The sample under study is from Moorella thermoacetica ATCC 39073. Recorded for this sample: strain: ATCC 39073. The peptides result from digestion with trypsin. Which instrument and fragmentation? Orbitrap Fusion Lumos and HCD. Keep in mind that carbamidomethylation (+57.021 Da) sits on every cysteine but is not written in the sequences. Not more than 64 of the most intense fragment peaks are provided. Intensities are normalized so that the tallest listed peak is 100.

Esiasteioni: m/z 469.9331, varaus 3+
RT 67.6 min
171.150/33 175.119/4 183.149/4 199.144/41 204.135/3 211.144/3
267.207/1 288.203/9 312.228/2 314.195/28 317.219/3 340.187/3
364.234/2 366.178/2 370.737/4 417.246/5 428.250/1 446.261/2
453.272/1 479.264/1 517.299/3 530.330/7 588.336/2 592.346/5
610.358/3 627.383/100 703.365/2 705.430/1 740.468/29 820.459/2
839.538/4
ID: IIHIDIDAAEIGK
Confidence: fairly high
Mods: none; Chemical formula: C63H106N16O20; Theoretical neutral mass: 1406.7769 Da; Error: +0.4 ppm; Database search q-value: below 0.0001; Residues the ladder does not order: I1-H3, I4-D5, G12-K13
Fragment assignments: y2 = 204.135 | y3 = 317.219 | b3 = 364.234 | y4-H2O = 428.250 | y4 = 446.261 | y5 = 517.299 | y6 = 588.336 | b5 = 592.346 | y7 = 703.365 | b6 = 705.430 | b7 = 820.459
Further peaks fit a co-eluting peptide: VVIPIELR [z=2] - y1 = 175.119 | b2 = 199.144 | y2 = 288.203 | b3 = 312.228 | y3 = 417.246 | y4 = 530.330 | y5 = 627.383 | y6 = 740.468 | y7 = 839.538